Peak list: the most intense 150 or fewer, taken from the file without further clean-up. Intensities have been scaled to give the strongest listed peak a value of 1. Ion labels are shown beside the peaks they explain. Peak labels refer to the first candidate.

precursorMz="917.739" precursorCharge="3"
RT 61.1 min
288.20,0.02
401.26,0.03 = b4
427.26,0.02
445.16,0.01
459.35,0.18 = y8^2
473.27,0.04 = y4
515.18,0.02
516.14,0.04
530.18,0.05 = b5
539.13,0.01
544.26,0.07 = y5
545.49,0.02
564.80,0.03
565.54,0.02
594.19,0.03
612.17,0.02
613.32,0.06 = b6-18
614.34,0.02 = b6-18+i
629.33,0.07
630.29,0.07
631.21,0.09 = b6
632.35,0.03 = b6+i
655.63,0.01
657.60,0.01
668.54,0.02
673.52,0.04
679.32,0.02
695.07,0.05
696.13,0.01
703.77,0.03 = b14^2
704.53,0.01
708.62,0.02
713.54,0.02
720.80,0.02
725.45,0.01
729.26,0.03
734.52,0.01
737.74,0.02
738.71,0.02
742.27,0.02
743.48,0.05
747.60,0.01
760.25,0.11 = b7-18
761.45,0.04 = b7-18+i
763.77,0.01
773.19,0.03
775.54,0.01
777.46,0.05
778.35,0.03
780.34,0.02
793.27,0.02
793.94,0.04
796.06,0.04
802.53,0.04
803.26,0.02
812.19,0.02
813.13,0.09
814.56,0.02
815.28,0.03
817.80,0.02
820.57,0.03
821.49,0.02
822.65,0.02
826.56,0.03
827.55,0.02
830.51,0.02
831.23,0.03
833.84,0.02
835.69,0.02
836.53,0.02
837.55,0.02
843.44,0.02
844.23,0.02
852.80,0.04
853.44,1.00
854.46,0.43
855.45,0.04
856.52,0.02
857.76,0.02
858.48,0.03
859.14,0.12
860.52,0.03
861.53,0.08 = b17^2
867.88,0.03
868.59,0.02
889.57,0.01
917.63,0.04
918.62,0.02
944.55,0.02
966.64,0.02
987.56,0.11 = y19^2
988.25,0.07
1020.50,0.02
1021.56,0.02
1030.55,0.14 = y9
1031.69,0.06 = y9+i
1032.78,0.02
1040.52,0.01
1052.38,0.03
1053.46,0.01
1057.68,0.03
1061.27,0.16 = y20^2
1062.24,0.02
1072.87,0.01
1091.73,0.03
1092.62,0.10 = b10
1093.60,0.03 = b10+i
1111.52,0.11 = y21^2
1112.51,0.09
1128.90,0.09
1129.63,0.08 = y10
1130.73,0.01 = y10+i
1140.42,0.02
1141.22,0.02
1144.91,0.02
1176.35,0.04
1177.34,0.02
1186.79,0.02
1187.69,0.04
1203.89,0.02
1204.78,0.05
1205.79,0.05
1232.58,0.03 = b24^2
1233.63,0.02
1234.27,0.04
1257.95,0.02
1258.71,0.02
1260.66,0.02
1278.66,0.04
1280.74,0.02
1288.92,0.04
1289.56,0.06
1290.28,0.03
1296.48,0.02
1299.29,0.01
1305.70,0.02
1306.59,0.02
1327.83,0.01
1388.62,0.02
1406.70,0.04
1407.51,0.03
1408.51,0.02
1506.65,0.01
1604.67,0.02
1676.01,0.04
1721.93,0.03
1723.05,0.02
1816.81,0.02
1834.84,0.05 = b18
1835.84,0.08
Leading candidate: (ac)-GDADETFENADAGASEVIPM(ox)EAGQIR
How sure: 99%
Other contenders: none
Modifications: acetylation on the N-terminus and oxidation on M20 | Cleavages seen: 12 of 25 | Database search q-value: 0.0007 | Taxon: Pelagomonas calceolata | Stretches of unproven order: G1-D4, E8-A10, D11-A14, S15-E16, P19-E21, G23-Q24, I25-R26

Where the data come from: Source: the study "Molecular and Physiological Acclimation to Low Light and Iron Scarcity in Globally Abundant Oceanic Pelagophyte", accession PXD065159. This sample is of Pelagomonas calceolata origin. The peptides come from proteins digested with trypsin. How were the spectra acquired? On LTQ Orbitrap Velos, using CID. Fragments were measured at unit resolution, so match them within 0.5 m/z.